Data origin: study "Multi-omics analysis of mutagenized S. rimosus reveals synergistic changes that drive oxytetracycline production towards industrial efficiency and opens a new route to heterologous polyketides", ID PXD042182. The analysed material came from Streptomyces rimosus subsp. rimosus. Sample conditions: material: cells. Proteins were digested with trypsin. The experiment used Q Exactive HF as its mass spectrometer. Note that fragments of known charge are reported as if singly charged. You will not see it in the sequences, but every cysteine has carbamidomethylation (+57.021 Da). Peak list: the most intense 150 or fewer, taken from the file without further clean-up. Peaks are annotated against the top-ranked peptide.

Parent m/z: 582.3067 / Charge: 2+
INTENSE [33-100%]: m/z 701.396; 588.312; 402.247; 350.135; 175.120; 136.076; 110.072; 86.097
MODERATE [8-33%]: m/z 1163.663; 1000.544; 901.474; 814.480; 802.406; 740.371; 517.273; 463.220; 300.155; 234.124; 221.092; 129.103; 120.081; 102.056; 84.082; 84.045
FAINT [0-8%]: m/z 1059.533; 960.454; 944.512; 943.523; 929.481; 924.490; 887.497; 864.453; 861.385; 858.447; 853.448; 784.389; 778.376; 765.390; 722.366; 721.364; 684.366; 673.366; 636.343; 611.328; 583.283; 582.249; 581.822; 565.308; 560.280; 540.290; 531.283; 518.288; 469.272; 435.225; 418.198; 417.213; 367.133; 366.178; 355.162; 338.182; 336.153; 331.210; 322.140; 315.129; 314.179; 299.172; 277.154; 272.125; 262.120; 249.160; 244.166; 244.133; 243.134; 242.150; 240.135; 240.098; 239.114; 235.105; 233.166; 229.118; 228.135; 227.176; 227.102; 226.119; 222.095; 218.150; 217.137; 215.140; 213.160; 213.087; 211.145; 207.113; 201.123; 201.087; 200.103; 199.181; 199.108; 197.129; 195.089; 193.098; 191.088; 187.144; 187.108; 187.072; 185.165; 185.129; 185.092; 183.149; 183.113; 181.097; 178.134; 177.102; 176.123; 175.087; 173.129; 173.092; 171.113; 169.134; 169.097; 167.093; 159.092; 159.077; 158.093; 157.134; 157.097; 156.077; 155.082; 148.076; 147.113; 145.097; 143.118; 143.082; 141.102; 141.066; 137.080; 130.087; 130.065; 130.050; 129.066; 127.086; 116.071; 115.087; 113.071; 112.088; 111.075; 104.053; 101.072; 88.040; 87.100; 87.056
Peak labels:
m/z 175.120: y_1
m/z 331.210: y_3
m/z 402.247: y_4
m/z 517.273: y_5
m/z 588.312: y_6
m/z 701.396: y_7
m/z 814.480: y_8
m/z 943.523: y_9
m/z 1000.544: y_10
m/z 221.092: b_2
m/z 350.135: b_3
m/z 463.220: b_4
m/z 158.093: y_1-NH3
m/z 314.179: y_3-NH3
m/z 684.366: y_7-NH3
m/z 193.098: a_2
m/z 322.140: a_3
m/z 435.225: a_4
m/z 101.072: int AG-CO
m/z 129.066: int AG
m/z 129.103: int GV-CO
m/z 157.097: int GV
m/z 157.134: int LA-CO
m/z 159.077: int GE-CO
m/z 185.129: int LA
m/z 187.072: int GE
m/z 199.181: int LL-CO
m/z 215.140: int EL-CO
m/z 227.176: int LL
m/z 228.135: int AGV
m/z 243.134: int EL
m/z 300.155: int GEL
m/z 315.129: int ADAG
m/z 84.045: imm. E-H2O
m/z 86.097: imm. L/I
m/z 88.040: imm. D
m/z 102.056: imm. E
m/z 112.088: imm. R-NH3
m/z 136.076: imm. Y
m/z 87.100: imm. L/I+i
m/z 137.080: imm. Y+i
m/z 176.123: y_1+i
m/z 222.095: b_2+i
Proposed peptide: YGELLADAGVR (99%)
Elemental formula: C51H82N14O17 | Theoretical neutral mass: 1162.5982 Da | Precursor mass error: +0.5 ppm | Explained intensity: 60% | Source protein: Ribosomal RNA small subunit methyltransferase G (rsmG, A0ABY3Z230) | Location: 29-39 | Protein's organism: Streptomyces rimosus | Stretches of unproven order: G9-V10